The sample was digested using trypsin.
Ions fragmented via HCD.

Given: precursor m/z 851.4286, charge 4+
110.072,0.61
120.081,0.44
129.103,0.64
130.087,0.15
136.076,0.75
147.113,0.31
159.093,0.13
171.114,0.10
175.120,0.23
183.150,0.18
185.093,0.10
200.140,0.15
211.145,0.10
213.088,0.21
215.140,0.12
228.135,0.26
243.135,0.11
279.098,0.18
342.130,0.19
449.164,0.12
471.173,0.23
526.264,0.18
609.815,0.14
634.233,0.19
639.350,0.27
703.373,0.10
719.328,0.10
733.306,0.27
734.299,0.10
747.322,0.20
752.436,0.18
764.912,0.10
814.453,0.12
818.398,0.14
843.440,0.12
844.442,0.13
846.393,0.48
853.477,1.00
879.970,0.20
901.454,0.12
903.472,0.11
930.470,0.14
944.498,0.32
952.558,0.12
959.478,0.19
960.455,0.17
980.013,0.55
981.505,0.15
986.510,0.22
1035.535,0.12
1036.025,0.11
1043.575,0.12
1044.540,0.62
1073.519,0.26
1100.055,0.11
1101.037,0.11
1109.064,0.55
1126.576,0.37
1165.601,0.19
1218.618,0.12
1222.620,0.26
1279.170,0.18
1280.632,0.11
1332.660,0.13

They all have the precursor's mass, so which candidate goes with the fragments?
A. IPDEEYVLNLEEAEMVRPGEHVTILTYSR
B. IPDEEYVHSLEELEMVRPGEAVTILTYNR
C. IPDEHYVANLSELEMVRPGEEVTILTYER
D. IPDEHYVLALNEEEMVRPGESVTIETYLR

A - IPDEEYVLNLEEAEMVRPGEHVTILTYSR.

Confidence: 99%
Ions assigned: {"Imm-H": 110.07, "Imm-Y": 136.08, "y1": 175.12, "a2": 183.15, "PD-28 internal": 185.09, "LN-28 internal": 200.14, "b2": 211.15, "PD internal": 213.09, "TI internal": 215.14, "LN internal": 228.14, "LE internal": 243.14, "PDE internal": 342.13, "PDEE internal": 471.17, "y4": 526.26, "y5": 639.35, "a6": 719.33, "PDEEYV internal": 733.31, "b6": 747.32, "y6": 752.44, "y13^2": 764.91, "y14^2": 814.45, "a7": 818.40, "b7": 846.39, "y7": 853.48, "y15^2": 879.97, "y16^2": 944.50, "y8": 952.56, "b8": 959.48, "y17^2": 980.01, "y18-18^2": 1035.54, "y18-17^2": 1036.03, "y18^2": 1044.54, "b9": 1073.52, "y19-18^2": 1100.06, "y19^2": 1109.06, "y20^2": 1165.60, "y21^2": 1222.62, "y22^2": 1279.17}